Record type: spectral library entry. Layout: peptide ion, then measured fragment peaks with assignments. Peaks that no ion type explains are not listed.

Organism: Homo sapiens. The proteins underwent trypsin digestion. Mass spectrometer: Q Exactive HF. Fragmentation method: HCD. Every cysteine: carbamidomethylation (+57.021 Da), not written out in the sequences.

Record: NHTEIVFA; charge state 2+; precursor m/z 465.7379
picco 102.055: 416 imm. E
picco 110.072: 416 imm. H
picco 120.081: 10000 imm. F
picco 235.083: 435 b2-NH3
picco 237.124: 2057 y2
picco 252.109: 1884 b2
picco 335.147: 203 b3-H2O
picco 336.131: 233 b3-NH3
picco 353.157: 422 b3
picco 482.200: 1906 b4
picco 567.288: 467 a5
picco 577.273: 282 b5-H2O
picco 578.259: 261 b5-NH3
picco 595.284: 2035 b5
picco 666.357: 183 a6
picco 676.344: 222 b6-H2O
picco 694.353: 552 b6
Match confidence: 0.95